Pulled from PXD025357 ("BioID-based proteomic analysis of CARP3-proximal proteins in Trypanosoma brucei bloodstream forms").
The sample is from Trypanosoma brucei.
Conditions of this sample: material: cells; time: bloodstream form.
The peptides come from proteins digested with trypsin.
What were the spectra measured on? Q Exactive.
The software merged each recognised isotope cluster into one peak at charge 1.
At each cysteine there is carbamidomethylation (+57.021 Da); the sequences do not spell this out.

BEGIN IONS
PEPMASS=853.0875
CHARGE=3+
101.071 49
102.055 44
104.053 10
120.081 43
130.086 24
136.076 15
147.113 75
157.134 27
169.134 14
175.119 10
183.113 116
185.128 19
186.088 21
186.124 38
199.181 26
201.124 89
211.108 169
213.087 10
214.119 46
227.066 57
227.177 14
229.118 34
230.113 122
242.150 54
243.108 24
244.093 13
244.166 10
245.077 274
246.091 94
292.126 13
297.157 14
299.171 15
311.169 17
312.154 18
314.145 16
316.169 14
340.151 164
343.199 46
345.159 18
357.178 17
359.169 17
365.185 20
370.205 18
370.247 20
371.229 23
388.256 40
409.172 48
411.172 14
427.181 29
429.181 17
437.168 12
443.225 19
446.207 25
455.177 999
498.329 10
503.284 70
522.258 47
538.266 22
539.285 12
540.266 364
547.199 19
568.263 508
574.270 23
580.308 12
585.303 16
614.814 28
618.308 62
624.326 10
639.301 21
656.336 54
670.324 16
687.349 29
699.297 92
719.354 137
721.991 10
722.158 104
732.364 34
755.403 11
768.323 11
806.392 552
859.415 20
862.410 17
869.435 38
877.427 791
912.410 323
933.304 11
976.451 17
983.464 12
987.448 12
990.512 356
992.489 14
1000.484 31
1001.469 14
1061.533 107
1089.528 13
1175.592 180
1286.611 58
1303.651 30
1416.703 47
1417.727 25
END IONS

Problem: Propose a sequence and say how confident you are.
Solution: (-17.03)-QVEDIMNVTQIQNALASTDDQIK, probability 0.99

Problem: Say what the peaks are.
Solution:
455.18,b4
877.43,y8
806.39,y7
568.26,b5
540.27,a5
990.51,y9
912.41,b8
245.08,int. ED
1175.59,y11
211.11,b2
340.15,b3
719.35,y6
230.11,int. TQ
183.11,a2
246.09,int. MN
699.30,b6
201.12,int. VT
147.11,y1
503.28,y4
618.31,y5
227.07,int. ED-H2O
242.15,int. QI
101.07,imm(Q)
214.12,int. NV
343.20,int. TQI
102.06,imm(E)
388.26,y3
186.12,int. NV-CO
229.12,int. VE
1303.65,y12
427.18,a4
157.13,int. AL-CO
446.21,int. MNVT
130.09,y1-NH3
243.11,int. QN
371.23,y3-NH3
186.09,int. NA
370.25,y3-H2O
859.42,y8-H2O
443.23,int. NVTQ
185.13,int. AL
312.15,a3
345.16,int. MNV
357.18,int. DQI
314.15,int. QNA
299.17,int. NAL
244.09,int. DQ
437.17,b4-H2O
104.05,imm(M)

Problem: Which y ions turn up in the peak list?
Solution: y1, y3, y4, y5, y6, y7, y8, y9, y11 and y12.

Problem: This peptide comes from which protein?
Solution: 73 kDa paraflagellar rod protein (PFRC, Q26789), residues 166 to 188.